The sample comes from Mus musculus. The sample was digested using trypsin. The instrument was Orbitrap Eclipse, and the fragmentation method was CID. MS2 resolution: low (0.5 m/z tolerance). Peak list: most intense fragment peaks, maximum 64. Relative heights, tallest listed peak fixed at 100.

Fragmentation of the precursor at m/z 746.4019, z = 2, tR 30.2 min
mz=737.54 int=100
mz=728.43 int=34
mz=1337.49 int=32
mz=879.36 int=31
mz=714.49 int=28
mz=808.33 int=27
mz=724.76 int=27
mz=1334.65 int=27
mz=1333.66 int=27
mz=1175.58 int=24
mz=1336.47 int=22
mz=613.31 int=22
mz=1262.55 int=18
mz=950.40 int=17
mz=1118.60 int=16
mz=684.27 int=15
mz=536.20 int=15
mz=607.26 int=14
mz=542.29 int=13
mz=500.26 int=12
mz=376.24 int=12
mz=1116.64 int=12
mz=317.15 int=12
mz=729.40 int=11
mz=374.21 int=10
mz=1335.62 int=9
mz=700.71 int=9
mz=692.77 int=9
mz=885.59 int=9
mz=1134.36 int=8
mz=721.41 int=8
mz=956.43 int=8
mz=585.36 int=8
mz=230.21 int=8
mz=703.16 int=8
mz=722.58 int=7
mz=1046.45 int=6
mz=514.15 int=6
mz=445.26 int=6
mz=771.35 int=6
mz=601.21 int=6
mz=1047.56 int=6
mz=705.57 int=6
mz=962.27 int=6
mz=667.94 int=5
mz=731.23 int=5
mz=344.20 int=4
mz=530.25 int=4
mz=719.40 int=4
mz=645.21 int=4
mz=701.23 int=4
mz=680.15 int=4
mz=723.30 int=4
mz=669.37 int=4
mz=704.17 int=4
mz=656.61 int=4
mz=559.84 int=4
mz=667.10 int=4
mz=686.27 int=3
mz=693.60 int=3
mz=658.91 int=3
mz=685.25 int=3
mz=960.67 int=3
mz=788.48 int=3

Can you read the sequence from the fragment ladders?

The precursor, m/z 746.4019 with charge state 2+, has neutral mass 1490.789 Da.

y ladder (C-terminus first), start = water + proton (19.018):
y1 376.24: +357.22 = K(+229.16)
y2 536.20: +159.96 = C(+57.02)
y3 607.26: +71.06 = A
y4 721.41: +114.15 = N
y5 808.33: +86.92 = S
y6 879.36: +71.03 = A
y7 950.40: +71.04 = A
y9 1118.60: +168.20 = a gap that may be A + P (this step gives no order)
y10 1175.58: +56.98 = G
MH+ minus the last y ion: 316.22 = S with the terminal +229.16

Take a proton (1.007) as the start and read the b series from the N-terminus:
b1 317.15: +316.14 = S with the terminal +229.16
b2 374.21: +57.06 = G
b4 542.29: +168.08 = a gap that may be A + P (this step gives no order)
b5 613.31: +71.02 = A
b6 684.27: +70.96 = A
b7 771.35: +87.08 = S
b9 956.43: +185.08 = a gap that may be A + N, or G + Q (this step gives no order)
Gap between the last b ion and the whole peptide (MH+, less water): 517.36 = a gap that may be C(+57.02) + K(+229.16) (this step gives no order)

Result: [TMT6plex]-SG{168.08}AASNAC[Carbamidomethyl]K[TMT6plex], incomplete where a mass is shown.

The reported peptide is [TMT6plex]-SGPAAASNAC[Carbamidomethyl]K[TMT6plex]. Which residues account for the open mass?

168.08: PA, 168.090 by calculation
Whole peptide: calculated 1490.792 Da, measured 1490.789.

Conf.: 0.99
Peaks accounted for: 317.15 [b1] | 374.21 [b2] | 376.24 [y1] | 536.20 [y2] | 542.29 [b4] | 559.84 [y9^2+] | 585.36 [a5] | 607.26 [y3] | 613.31 [b5] | 684.27 [b6] | 685.25 [b6 isotope] | 721.41 [y4] | 737.54 [precursor-H2O^2+] | 771.35 [b7] | 808.33 [y5] | 879.36 [y6] | 950.40 [y7] | 956.43 [b9] | 1118.60 [y9] | 1175.58 [y10]